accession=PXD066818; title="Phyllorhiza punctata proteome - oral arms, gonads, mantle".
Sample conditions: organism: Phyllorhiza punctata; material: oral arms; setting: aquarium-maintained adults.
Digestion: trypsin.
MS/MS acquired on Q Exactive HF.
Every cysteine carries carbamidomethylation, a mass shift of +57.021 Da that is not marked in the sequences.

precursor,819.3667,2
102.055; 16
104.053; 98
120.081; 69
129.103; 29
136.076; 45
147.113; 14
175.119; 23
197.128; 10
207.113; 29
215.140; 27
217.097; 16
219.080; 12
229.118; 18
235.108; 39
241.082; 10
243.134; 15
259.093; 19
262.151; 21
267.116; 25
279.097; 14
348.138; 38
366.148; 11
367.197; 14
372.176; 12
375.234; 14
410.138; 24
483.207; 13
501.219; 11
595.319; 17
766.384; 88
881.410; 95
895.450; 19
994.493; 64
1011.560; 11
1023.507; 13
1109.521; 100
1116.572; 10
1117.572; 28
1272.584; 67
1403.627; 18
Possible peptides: {"FSMYDLDGNGYISR": "secure, 99%"}
Modified residues: none
Matched intensity: 76%
Backbone bonds with an ion: 10 of 13
Observed mass: 1636.719 Da
Termini: one end was not made by the enzyme
Stretches of unproven order: F1-S2, G8-N9, G10-Y11
Labelled peaks: 104.053 is imm M | 120.081 is imm F | 136.076 is imm Y | 175.119 is y1 | 207.113 is a2 | 217.097 is b2-H2O | 219.080 is internal SM | 229.118 is internal DL | 235.108 is b2 | 262.151 is y2 | 279.097 is internal YD | 348.138 is b3-H2O | 366.148 is b3 | 375.234 is y3 | 410.138 is internal MYD | 595.319 is y5 | 766.384 is y7 | 881.410 is y8 | 994.493 is y9 | 1109.521 is y10 | 1272.584 is y11 | 1403.627 is y12